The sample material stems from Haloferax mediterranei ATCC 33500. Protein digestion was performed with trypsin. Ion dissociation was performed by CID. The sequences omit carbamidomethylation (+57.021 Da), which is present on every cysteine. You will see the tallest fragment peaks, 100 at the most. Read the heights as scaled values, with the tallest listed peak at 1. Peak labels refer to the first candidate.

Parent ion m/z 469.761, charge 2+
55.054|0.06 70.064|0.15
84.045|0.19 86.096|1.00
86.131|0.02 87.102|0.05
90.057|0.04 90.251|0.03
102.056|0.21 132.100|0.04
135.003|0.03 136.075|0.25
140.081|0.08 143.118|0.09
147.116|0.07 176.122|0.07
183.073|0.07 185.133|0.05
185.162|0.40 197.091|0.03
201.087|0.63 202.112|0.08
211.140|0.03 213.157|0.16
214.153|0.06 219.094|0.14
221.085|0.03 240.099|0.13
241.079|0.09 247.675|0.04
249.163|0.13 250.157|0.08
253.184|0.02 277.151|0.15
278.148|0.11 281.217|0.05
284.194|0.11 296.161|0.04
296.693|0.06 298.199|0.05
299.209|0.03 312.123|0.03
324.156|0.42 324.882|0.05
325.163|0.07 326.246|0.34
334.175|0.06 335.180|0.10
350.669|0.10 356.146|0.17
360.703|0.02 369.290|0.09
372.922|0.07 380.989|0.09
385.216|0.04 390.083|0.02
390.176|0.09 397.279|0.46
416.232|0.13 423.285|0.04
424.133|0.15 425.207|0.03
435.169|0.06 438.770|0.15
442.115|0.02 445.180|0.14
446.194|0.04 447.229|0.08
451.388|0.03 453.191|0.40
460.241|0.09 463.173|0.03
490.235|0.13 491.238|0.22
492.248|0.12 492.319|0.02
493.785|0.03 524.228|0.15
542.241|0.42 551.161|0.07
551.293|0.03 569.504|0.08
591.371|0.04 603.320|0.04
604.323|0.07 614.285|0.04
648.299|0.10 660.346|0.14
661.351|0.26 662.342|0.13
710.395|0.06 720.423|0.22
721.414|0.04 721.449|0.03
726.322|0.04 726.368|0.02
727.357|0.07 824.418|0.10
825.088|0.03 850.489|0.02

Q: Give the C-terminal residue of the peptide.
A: The residue is alanine (A).

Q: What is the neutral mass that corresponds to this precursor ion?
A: 937.507 Da, where the mass equals 2 times (m/z − 1.00728).

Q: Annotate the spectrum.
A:
219.094  y2 +EA
542.241  y5 +PPE
726.368  y7 +LA
213.157  b2 +LV
326.246  b3 +L
397.279  b4 +A
591.371  b6 +PP
720.423  b7 +E
201.087  y2-H2O
524.228  y5-H2O
185.162  a2
284.194  int. VLA
324.156  int. PPE
453.191  int. PPEE
70.064  immonium P
84.045  immonium E-H2O
86.096  immonium L/I

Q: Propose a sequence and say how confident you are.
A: LVLAPPEEA
How sure: 0.85

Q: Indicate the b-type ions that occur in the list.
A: b2, b3, b4, b6 and b7.

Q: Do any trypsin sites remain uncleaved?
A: No missed cleavages.